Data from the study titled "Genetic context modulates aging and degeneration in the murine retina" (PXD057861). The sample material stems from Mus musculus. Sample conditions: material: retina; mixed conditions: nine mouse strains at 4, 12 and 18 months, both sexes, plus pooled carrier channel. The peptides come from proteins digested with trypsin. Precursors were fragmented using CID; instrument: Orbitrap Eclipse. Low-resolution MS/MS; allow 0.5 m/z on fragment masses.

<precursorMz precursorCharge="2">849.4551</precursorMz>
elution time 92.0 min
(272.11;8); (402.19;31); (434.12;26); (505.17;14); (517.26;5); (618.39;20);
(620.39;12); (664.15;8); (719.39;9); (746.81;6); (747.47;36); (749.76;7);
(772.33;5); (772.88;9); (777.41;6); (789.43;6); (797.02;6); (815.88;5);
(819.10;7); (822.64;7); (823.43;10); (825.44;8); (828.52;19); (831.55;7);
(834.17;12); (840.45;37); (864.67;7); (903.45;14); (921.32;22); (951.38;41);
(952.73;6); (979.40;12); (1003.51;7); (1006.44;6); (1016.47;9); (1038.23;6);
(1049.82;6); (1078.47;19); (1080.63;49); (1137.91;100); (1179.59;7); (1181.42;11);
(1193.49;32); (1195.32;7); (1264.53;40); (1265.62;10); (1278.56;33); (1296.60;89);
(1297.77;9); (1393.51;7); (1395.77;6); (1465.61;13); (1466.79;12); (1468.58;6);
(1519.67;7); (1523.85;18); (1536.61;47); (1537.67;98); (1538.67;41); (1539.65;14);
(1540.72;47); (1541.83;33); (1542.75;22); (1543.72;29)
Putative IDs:
1. (tmtpro)-EALESSLFDVQR (confidence 99%)
Elemental formula: C68[13C]7H121N17[15N]2O25; Calculated mass: 1696.8957 Da; Precursor error: -0.0 ppm
Annotated peaks:
(272.11;8) [none]; (402.19;31) [y3]; (434.12;26) [b1]; (505.17;14) [b2]; (517.26;5) [y4]; (618.39;20) [b3];
(620.39;12) [none]; (664.15;8) [y5]; (719.39;9) [a4]; (746.81;6) [none]; (747.47;36) [b4]; (749.76;7) [none];
(772.33;5) [none]; (772.88;9) [none]; (777.41;6) [y6]; (789.43;6) [none]; (797.02;6) [none]; (815.88;5) [none];
(819.10;7) [none]; (822.64;7) [none]; (823.43;10) [none]; (825.44;8) [none]; (828.52;19) [none]; (831.55;7) [none];
(834.17;12) [b5]; (840.45;37) [precursor-H2O++]; (864.67;7) [none]; (903.45;14) [b6-H2O]; (921.32;22) [b6]; (951.38;41) [y8];
(952.73;6) [none]; (979.40;12) [none]; (1003.51;7) [none]; (1006.44;6) [a7]; (1016.47;9) [b7-H2O]; (1038.23;6) [none];
(1049.82;6) [none]; (1078.47;19) [none]; (1080.63;49) [y9]; (1137.91;100) [none]; (1179.59;7) [none]; (1181.42;11) [b8];
(1193.49;32) [y10]; (1195.32;7) [none]; (1264.53;40) [y11]; (1265.62;10) [y11 M+1]; (1278.56;33) [b9-H2O]; (1296.60;89) [b9];
(1297.77;9) [b9 M+1]; (1393.51;7) [none]; (1395.77;6) [b10]; (1465.61;13) [none]; (1466.79;12) [none]; (1468.58;6) [none];
(1519.67;7) [none]; (1523.85;18) [b11]; (1536.61;47) [none]; (1537.67;98) [none]; (1538.67;41) [none]; (1539.65;14) [none];
(1540.72;47) [none]; (1541.83;33) [none]; (1542.75;22) [none]; (1543.72;29) [none]